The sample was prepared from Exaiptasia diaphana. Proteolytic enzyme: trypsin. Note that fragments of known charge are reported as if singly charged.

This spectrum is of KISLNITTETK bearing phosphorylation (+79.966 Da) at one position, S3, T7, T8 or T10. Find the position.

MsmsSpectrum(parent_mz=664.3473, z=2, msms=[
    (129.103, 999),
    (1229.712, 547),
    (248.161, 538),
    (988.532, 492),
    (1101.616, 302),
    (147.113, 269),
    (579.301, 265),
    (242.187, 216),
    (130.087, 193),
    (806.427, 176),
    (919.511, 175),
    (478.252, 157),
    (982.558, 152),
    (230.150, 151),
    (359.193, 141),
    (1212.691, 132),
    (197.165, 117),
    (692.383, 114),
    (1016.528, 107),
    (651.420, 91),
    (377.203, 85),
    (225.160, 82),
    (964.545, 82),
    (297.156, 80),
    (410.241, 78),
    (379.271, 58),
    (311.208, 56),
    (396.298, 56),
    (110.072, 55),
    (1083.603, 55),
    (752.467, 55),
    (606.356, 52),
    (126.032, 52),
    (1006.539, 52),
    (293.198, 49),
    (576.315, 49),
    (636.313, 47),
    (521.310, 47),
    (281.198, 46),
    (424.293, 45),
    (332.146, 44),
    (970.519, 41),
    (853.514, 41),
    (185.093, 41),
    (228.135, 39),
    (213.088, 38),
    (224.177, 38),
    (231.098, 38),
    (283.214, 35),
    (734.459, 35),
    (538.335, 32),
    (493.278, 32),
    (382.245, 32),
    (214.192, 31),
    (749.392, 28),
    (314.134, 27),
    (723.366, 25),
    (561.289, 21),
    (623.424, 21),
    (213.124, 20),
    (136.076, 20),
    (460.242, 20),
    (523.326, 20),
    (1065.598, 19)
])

With the modification on S3 there is a fit to y5 at 579.301, y7 at 806.427 and y8 at 919.511; with it on T7 there is not. What is seen for y5 at 579.301, y7 at 806.427 and y8 at 919.511 fits S3 and does not fit T8. Take y2 at 248.161, y5 at 579.301 and y7 at 806.427: this evidence fits S3 and not T10. The site of modification is S3; the peptide is KIS[Phospho]LNITTETK.

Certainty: 0.99
Fragment annotation:
129.103 y1-H2O
130.087 y1-NH3
147.113 y1
213.088 internal-TE-H2O
214.192 a2
224.177 b2-H2O
225.160 b2-NH3
228.135 internal-LN
230.150 y2-H2O
231.098 internal-TE
242.187 b2
248.161 y2
311.208 b3-H3PO4
314.134 internal-TTE-H2O
332.146 internal-TTE
359.193 y3-H2O
377.203 y3
424.293 b4-H3PO4
460.242 y4-H2O
478.252 y4
538.335 b5-H3PO4
561.289 y5-H2O
579.301 y5
636.313 b5
651.420 b6-H3PO4
692.383 y6
749.392 b6
752.467 b7-H3PO4
806.427 y7
853.514 b8-H3PO4
919.511 y8
982.558 b9-H3PO4
988.532 y9-H3PO4
1083.603 b10-H3PO4
1101.616 y10-H3PO4